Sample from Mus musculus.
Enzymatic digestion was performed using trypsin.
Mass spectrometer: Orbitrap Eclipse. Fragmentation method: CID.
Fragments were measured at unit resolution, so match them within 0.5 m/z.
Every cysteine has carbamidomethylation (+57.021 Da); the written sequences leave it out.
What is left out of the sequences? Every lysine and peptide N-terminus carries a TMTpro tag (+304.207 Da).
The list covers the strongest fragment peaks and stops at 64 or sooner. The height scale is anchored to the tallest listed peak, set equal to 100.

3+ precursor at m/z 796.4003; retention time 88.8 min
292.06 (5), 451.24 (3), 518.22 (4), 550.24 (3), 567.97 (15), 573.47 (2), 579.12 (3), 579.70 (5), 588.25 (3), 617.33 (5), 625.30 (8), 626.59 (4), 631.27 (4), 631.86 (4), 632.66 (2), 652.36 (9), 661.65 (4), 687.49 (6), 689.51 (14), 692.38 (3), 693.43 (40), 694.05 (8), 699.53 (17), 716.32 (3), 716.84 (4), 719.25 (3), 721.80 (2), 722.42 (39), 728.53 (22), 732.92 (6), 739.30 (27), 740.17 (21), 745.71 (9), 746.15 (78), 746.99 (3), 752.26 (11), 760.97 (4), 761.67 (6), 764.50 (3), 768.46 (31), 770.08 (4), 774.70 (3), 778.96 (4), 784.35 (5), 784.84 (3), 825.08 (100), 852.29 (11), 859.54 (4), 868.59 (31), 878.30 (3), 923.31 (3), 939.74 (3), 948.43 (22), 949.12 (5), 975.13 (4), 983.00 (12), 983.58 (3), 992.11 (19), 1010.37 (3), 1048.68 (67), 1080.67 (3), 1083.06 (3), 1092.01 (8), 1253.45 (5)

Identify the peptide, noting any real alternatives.
YRLPSNVDQSALSCSLSAD
Conf.: 99%
Could also be: none found

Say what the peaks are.
y3	292.06
b7^2	567.97
y6	652.36
b9^2	689.51
b10^2	732.92
y7	739.30
b11^2	768.46
b12^2	825.08
y8	852.29
b13^2	868.59
y9	923.31
b14^2	948.43
b15-H2O^2	983.00
b15^2	992.11
y10	1010.37
b16^2	1048.68
b17^2	1092.01
y12	1253.45

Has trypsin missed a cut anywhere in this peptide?
After R2; 1 in total.